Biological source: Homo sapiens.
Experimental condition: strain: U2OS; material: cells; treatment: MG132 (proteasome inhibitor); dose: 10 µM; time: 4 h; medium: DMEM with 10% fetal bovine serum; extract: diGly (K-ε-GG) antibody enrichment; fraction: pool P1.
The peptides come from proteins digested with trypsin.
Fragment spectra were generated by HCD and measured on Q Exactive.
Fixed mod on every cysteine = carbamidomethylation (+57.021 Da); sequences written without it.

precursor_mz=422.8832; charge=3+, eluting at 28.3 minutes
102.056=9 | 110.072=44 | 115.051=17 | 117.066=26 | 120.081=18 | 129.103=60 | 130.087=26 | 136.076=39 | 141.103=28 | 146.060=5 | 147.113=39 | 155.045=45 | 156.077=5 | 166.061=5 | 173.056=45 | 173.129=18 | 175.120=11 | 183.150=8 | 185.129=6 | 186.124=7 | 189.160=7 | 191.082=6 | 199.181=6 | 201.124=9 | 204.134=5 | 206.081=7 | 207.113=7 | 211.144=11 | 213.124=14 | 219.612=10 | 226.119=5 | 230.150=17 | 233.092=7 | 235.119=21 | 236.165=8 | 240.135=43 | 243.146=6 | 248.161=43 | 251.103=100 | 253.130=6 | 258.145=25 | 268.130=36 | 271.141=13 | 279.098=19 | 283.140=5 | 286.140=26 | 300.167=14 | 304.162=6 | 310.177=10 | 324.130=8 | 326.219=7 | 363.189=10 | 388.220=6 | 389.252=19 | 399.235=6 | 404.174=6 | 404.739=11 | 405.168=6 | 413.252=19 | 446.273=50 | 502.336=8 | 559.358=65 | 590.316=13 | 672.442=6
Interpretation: DYVGK[GG]NLDTK
P(correct): 99%
Other possibilities: none in contention
Molecular formula: C54H87N15O20 | Explained intensity: 31% | Bonds covered: 5 of 9 | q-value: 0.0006 | Protein match: Lysine-specific demethylase RSBN1L (RSBN1L, Q6PCB5) | Residues: 302-311 | Species: Homo sapiens | Observed mass: 1265.628 Da | Residues whose order the peaks leave open: D1-Y2, V3-K5, N6-L7
Assigned peaks:
y1: 147.113
y2: 248.161
y3: 363.189
y5: 590.316
b2: 279.098
y1-H2O: 129.103
y1-NH3: 130.087
y2-H2O: 230.150
a2: 251.103
VGK[GG] internal: 399.235
Y immonium: 136.076